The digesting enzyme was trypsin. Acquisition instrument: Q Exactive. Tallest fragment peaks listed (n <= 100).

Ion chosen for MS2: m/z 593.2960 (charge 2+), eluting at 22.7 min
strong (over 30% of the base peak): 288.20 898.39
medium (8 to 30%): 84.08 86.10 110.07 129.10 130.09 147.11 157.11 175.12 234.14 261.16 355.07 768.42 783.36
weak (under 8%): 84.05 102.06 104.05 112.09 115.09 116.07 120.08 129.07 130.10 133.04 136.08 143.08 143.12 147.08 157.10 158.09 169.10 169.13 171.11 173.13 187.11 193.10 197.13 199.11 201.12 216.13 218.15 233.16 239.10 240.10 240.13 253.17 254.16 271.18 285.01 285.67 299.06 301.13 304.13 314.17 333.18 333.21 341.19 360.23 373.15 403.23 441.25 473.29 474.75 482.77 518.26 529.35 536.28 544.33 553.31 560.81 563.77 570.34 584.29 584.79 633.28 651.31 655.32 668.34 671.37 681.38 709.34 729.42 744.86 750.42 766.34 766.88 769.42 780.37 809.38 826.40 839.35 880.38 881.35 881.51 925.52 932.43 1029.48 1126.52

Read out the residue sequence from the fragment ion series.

Precursor m/z = 593.2960, charge = 2+, neutral mass = 1184.577 Da.

From the C-terminus, the y series, with water plus one proton (19.018) as its origin:
y1 175.12: +156.10 = R
y2 288.20: +113.08 = L/I
y3 403.23: +115.03 = D
y4 518.26: +115.03 = D
y5 633.28: +115.02 = D
y? 932.43: +299.15 = a gap consistent with L/I + W
y? 1029.48: +97.05 = P
From the last y ion to the whole peptide (MH+): 156.10 = R

Take a proton (1.007) as the start and read the b series from the N-terminus:
b2 254.16: +253.15 = a gap consistent with P + R
b? 553.31: +299.15 = a gap consistent with L/I + W
b? 668.34: +115.03 = D
b? 783.36: +115.02 = D
b? 898.39: +115.03 = D
Last b ion to whole peptide (MH+, less water): 269.18 = a gap consistent with L/I + R

Reading, N- to C-terminus: RP<299.15>DDDLR (unresolved stretches are given as masses). Each L may be isoleucine.

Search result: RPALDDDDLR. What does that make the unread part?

299.15: ALD, 299.148 by calculation
Total: 1184.579 Da calculated, 1184.577 Da from the precursor.

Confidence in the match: 99%
Marked peaks: immonium L/I 86.10; immonium R-NH3 112.09; y1-H2O 157.11; y1-NH3 158.09; int. PA 169.10; y1 175.12; b2 254.16; y2-NH3 271.18; y2 288.20; y3 403.23; y4 518.26; b5-NH3 536.28; b5 553.31; parent-H2O++ 584.29; parent-NH3++ 584.79; y5 633.28; b6-NH3 651.31; b6 668.34; b7-NH3 766.34; b7 783.36; b8-H2O 880.38; b8 898.39; y8 932.43; y9 1029.48